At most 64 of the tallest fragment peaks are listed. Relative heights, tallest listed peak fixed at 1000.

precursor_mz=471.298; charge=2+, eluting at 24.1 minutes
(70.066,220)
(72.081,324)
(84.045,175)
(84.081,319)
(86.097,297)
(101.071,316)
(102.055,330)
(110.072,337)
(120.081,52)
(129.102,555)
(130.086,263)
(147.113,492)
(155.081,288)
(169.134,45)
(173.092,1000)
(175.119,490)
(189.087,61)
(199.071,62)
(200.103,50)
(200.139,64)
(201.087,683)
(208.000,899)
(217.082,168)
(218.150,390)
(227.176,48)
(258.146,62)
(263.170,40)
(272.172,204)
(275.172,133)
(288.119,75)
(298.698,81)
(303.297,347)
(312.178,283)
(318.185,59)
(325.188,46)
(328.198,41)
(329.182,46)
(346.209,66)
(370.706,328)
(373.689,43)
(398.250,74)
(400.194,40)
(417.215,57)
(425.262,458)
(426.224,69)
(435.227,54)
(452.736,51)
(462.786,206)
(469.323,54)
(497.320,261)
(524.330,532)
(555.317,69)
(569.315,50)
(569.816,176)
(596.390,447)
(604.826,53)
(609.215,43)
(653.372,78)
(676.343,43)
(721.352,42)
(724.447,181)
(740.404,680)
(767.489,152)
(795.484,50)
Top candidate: RLQVVQAK (98%)
Molecular formula: C41H76N14O11; Monoisotopic mass: 940.5818 Da; Matched intensity: 35%; Bonds covered: 5 of 7; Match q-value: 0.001; Source protein: KAT8 regulatory NSL complex subunit 1 (Kansl1, Q80TG1); Precursor neutral mass: 940.581 Da
Peak assignments: 129.102 [y1-H2O], 147.113 [y1], 596.390 [b5], 218.150 [y2], 72.081 [Imm-V], 84.081 [Imm-K-NH3], 101.071 [Imm-Q], 86.097 [Imm-L/I], 130.086 [y1-NH3], 497.320 [b4], 462.786 [parent-NH3++], 724.447 [b6], 84.045 [Imm-Q-NH3], 767.489 [a7], 298.698 [b5++], 398.250 [b3], 346.209 [y3], 200.139 [y2-H2O], 469.323 [a4], 795.484 [b7], 329.182 [y3-NH3], 328.198 [y3-H2O]
Likely also present: AESEVLHR (2+), giving 175.119 [y1], 201.087 [b2], 288.119 [b3], 312.178 [y2], 425.262 [y3], 524.330 [y4], 653.372 [y5], 740.404 [y6]

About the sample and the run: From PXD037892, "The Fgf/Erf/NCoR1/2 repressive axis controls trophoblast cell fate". This one is from Mus musculus. Sample details: strain: TSGFP trophoblast stem cell line; material: trophoblast stem cells; genotype: Tbl1x-3xFlag overexpression; treatment: PD0325901; dose: 3 µM; extract: anti-FLAG co-immunoprecipitation of nuclear extract, on-bead digest; method: Q Exactive HF. The enzyme used for digestion was trypsin. Precursors were fragmented using HCD.